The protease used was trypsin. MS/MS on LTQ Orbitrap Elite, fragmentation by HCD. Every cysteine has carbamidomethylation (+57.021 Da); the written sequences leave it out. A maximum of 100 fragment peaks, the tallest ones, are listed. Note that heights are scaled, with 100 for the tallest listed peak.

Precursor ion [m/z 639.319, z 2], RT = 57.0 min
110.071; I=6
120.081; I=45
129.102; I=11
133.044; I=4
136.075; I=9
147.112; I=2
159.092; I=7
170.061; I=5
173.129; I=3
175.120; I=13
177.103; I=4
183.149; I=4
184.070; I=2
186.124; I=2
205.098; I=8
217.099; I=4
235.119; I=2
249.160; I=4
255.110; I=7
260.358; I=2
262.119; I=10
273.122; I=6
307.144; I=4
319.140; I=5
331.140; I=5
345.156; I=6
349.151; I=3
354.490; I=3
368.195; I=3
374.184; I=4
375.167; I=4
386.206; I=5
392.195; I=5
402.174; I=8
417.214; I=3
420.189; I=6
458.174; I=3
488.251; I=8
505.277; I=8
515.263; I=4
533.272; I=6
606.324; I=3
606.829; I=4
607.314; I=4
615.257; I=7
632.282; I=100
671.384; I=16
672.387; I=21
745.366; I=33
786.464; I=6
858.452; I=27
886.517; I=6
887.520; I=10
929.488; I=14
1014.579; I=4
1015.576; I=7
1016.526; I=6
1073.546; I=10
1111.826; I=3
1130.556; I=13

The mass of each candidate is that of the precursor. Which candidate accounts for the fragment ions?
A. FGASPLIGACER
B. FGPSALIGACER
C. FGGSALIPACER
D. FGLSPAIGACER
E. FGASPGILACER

Selected: C, FGGSALIPACER.

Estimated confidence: 99%
Identified fragments: [(632.28, "y5"), (120.08, "F immonium"), (745.37, "y6"), (858.45, "y7"), (929.49, "y8"), (175.12, "y1"), (1130.56, "y11"), (262.12, "b3"), (1073.55, "y10"), (402.17, "b5-H2O"), (505.28, "a6"), (205.10, "b2"), (615.26, "y5-NH3"), (273.12, "GGSA internal"), (420.19, "b5"), (533.27, "b6"), (1016.53, "y9"), (331.14, "b4-H2O"), (392.20, "a5"), (177.10, "a2"), (515.26, "b6-H2O"), (133.04, "C(cam) immonium"), (458.17, "PACE internal"), (349.15, "b4")]